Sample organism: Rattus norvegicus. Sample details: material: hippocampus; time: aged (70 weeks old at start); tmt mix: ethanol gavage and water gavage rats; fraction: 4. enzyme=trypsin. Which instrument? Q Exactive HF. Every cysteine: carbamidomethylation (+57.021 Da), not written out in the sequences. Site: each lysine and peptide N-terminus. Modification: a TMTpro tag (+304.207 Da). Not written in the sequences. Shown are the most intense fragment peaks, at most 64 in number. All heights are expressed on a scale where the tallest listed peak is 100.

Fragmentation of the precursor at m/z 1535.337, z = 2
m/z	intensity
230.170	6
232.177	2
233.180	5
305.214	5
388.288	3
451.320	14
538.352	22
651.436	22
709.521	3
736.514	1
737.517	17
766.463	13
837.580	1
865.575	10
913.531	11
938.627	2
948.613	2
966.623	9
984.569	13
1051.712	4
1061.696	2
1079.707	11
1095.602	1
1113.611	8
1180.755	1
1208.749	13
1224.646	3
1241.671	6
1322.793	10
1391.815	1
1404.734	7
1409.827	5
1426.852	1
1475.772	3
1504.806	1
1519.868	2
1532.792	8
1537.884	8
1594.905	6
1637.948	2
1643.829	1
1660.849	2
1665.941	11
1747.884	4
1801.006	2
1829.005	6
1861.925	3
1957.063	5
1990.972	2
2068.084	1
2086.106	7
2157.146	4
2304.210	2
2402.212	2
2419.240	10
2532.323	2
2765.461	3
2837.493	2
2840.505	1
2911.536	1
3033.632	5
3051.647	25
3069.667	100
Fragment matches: 451.320 y1+ +K, 538.352 y2+ +S, 651.436 y3+ +I, 766.463 y4+ +D, 913.531 y5+ +F, 984.569 y6+ +A, 1113.611 y7+ +E, 1241.671 y8+ +Q, 1404.734 y9+ +Y, 1475.772 y10+ +A, 1532.792 y11+ +G, 1660.849 y12+ +Q, 1747.884 y13+ +S, 1861.925 y14+ +N, 1990.972 y15+ +E, 737.517 b1+ +K, 865.575 b2+ +Q, 966.623 b3+ +T, 1079.707 b4+ +I, 1208.749 b5+ +E, 1322.793 b6+ +N, 1409.827 b7+ +S, 1537.884 b8+ +Q, 1594.905 b9+ +G, 1665.941 b10+ +A, 1829.005 b11+ +Y, 1957.063 b12+ +Q, 2086.106 b13+ +E, 2157.146 b14+ +A, 2304.210 b15+ +F, 2419.240 b16+ +D, 2532.323 b17+ +I, 1095.602 y7-H2O+, 1224.646 y8-NH3+, 1643.829 y12-NH3+, 948.613 b3-H2O+, 1061.696 b4-H2O+, 1391.815 b7-H2O+, 1519.868 b8-H2O+, 2068.084 b13-H2O+, 2402.212 b16-NH3+, 709.521 a1+, 837.580 a2+, 938.627 a3+, 1051.712 a4+, 1180.755 a5+, 1637.948 a10+, 1801.006 a11+, 3069.667 precursor+, 305.214 whole tag
Peptide call: KQTIENSQGAYQEAFDISK
How sure: 99%
Chemical formula: C117[13C]21H220N28[15N]6O43
Intensity explained: 88%
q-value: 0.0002
Measured neutral mass: 3068.659 Da